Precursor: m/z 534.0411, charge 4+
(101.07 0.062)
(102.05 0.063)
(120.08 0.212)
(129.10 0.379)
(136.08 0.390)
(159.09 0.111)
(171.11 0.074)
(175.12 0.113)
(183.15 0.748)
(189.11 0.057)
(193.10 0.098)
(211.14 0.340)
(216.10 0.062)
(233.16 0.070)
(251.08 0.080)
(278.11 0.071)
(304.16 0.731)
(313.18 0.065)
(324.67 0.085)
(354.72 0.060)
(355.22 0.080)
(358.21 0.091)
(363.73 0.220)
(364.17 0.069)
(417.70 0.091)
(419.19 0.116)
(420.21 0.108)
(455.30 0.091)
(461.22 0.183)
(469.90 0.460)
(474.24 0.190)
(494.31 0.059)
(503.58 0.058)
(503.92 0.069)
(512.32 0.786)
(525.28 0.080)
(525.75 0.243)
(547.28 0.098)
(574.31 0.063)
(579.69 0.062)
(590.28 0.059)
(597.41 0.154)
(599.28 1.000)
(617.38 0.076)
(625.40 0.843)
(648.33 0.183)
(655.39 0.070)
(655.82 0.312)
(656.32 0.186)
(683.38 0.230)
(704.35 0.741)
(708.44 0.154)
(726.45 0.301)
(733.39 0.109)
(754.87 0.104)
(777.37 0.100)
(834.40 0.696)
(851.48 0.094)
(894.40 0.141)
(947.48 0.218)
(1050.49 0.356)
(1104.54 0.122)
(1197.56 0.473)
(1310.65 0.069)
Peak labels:
- y1, 175.12
- y2, 304.16
- y3, 419.19
- y4, 547.28
- y5, 648.33
- y5++, 324.67
- y6, 777.37
- y7, 834.40
- y7++, 417.70
- y8, 947.48
- y8++, 474.24
- y9, 1050.49
- y9++, 525.75
- y10, 1197.56
- y10++, 599.28
- y11, 1310.65
- y11++, 655.82
- y12++, 704.35
- y12+++, 469.90
- y13++, 754.87
- y13+++, 503.58
- b5, 455.30
- b6, 512.32
- b7, 625.40
- b8, 726.45
- b8++, 363.73
- y10-H2O++, 590.28
- b6-H2O, 494.31
- b8-H2O, 708.44
- b8-H2O++, 354.72
- b8-NH3++, 355.22
- a7, 597.41
- int GI, 171.11
- int PI-CO, 183.15
- int PI, 211.14
- int PIF, 358.21
- int IFC, 364.17
- int PIFC, 461.22
- immonium E, 102.05
- immonium F, 120.08
- y13+++ isotope, 503.92
Candidates: {"KAIAAGITPIFCIGETKDER": "99%"}
Precursor mass error: +2.5 ppm
Explained intensity: 80%
Backbone bonds with an ion: 15 of 19
Source protein: Triosephosphate isomerase (tpiA, B2UP29)
Location: 118-137
Observed mass: 2132.135 Da

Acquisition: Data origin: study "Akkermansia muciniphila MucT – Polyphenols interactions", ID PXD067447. The sample was obtained from Akkermansia muciniphila ATCC BAA-835. The proteins were cleaved with trypsin. How were the spectra acquired? On Orbitrap Exploris 480, using HCD.